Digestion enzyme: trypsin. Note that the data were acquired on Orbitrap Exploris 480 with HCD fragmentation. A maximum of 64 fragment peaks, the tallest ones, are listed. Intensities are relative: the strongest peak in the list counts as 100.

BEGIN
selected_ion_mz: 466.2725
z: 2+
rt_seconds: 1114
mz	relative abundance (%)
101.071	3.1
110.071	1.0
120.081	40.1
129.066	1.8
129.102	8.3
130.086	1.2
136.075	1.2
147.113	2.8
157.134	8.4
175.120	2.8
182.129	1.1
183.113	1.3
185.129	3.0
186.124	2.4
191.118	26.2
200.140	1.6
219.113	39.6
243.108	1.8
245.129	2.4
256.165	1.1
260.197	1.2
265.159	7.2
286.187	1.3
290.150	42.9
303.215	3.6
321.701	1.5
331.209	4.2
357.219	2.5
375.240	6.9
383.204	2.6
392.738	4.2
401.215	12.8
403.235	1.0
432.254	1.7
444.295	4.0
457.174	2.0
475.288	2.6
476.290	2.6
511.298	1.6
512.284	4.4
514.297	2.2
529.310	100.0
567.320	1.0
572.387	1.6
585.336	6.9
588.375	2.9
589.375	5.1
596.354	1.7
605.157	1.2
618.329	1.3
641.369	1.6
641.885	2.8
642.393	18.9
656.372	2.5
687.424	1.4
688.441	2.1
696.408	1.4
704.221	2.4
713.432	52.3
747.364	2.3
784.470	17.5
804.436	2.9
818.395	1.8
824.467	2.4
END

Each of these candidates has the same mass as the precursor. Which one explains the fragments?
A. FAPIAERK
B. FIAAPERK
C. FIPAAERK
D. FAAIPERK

D: FAAIPERK.

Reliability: near certain
Assignments:
| m/z | ion |
|---|---|
| 529.310 | y4 |
| 713.432 | y6 |
| 290.150 | b3 |
| 120.081 | immonium F |
| 219.113 | b2 |
| 191.118 | a2 |
| 642.393 | y5 |
| 784.470 | y7 |
| 157.134 | int(AI-CO) |
| 129.102 | y1-H2O |
| 265.159 | y4 2+ |
| 375.240 | a4 |
| 512.284 | y4-NH3 |
| 392.738 | y7 2+ |
| 303.215 | y2 |
| 185.129 | int(AI) |
| 147.113 | y1 |
| 383.204 | int(PER) |
| 357.219 | y6 2+ |
| 432.254 | y3 |
| 511.298 | y4-H2O |
| 321.701 | y5 2+ |
| 696.408 | y6-NH3 |
| 286.187 | y2-NH3 |
| 130.086 | y1-NH3 |
| 256.165 | int(AAI) |
| 403.235 | b4 |